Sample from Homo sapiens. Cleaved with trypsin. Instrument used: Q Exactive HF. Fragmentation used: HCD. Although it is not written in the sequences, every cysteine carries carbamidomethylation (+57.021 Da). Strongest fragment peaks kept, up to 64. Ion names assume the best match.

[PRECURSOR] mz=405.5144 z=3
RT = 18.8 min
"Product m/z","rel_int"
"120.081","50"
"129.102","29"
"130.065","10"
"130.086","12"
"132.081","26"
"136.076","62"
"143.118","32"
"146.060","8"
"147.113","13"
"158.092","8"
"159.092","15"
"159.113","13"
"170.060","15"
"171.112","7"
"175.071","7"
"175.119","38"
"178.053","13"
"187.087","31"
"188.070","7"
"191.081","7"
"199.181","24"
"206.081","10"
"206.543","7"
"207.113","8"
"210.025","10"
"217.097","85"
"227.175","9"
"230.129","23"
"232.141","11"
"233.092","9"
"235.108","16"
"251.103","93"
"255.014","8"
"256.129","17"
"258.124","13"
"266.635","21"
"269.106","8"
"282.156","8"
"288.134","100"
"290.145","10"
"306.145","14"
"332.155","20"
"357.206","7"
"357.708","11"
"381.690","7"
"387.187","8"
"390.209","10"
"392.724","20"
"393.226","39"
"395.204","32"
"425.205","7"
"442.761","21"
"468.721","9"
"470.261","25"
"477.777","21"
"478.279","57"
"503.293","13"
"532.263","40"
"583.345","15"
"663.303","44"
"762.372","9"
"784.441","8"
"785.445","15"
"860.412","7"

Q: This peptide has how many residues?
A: It contains 10 residues.

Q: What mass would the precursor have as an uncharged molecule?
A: Neutral mass: 1213.521 Da; formula: (m/z − 1.00728) × 3.

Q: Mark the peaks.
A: 251.103 a2 | 136.076 Imm-Y | 663.303 y5 | 532.263 y4 | 175.119 y1 | 395.204 y3 | 266.635 y4^2 | 332.155 y5^2 | 258.124 y4-17^2 | 232.141 y2 | 762.372 y6 | 468.721 y8^2 | 158.092 y1-17 | 381.690 y6^2 | 425.205 y7^2

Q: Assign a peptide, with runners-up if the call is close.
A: DYSSVMHYGR, probability 99%

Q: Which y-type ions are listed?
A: y1, y2, y3, y4, y5, y6, y7 and y8.

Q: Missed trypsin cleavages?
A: It has none.